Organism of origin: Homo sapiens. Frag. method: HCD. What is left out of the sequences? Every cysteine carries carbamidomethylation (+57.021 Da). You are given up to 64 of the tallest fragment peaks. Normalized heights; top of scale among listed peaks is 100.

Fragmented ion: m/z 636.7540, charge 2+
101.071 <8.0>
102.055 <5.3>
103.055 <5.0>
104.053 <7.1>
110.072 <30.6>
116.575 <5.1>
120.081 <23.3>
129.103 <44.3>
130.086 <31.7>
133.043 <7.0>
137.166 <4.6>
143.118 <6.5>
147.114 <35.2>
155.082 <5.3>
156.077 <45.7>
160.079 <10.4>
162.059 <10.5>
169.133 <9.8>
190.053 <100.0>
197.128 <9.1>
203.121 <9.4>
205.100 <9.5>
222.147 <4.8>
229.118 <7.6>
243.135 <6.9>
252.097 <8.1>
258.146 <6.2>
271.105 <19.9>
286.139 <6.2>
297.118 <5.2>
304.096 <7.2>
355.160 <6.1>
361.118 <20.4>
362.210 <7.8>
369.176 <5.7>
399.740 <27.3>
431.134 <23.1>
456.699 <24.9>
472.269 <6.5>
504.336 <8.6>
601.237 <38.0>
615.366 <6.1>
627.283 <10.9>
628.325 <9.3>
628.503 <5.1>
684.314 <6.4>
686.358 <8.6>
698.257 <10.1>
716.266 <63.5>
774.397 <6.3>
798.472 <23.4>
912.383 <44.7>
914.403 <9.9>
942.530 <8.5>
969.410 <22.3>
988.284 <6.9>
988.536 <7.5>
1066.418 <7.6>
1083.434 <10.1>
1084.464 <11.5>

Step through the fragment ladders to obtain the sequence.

From precursor m/z 636.7540 and charge 2+, the neutral mass comes to 1271.493 Da.

The y-ion series, read from the C-terminus, with a start of 19.018 (water plus a proton):
y1 156.077: +137.059 = H
y2 271.105: +115.028 = D
y3 431.134: +160.029 = C(+57.02)
y5 601.237: +170.103 = maybe A + V, or G + L/I; order not shown
y6 716.266: +115.029 = D
y8 912.383: +196.117 = maybe P + V; order not shown
y9 969.410: +57.027 = G
Gap from the last y ion to MH+: 303.09 = an unassigned stretch

For the b series, read from the N-terminus and start from a proton (1.007):
b1 190.053: +189.046 = M(+15.99) with the terminal +42.01
b2 304.096: +114.043 = N
b3 361.118: +57.022 = G

From these steps alone: [Acetyl]-M[Oxidation]NG(196.117 Da)D(170.103 Da)CDH.

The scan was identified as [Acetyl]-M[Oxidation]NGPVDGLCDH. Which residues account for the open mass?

Gap 196.117 -> PV (196.121)
Gap 170.103 -> GL (170.106)
Total: 1271.491 Da calculated, 1271.493 Da from the precursor.

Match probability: 0.99
Identified fragments:
| m/z | ion |
|---|---|
| 104.053 | imm(M) |
| 110.072 | imm(H) |
| 133.043 | imm(C(cam)) |
| 155.082 | internal GP |
| 156.077 | y1+ |
| 162.059 | a1+ |
| 169.133 | internal PV-CO |
| 190.053 | b1+ |
| 197.128 | internal PV |
| 271.105 | y2+ |
| 286.139 | internal DGL |
| 297.118 | b3-CH4SO+ |
| 304.096 | b2+ |
| 361.118 | b3+ |
| 369.176 | internal GPVD |
| 431.134 | y3+ |
| 456.699 | y8++ |
| 601.237 | y5+ |
| 698.257 | y6-H2O+ |
| 716.266 | y6+ |
| 912.383 | y8+ |
| 969.410 | y9+ |
| 1066.418 | y10-NH3+ |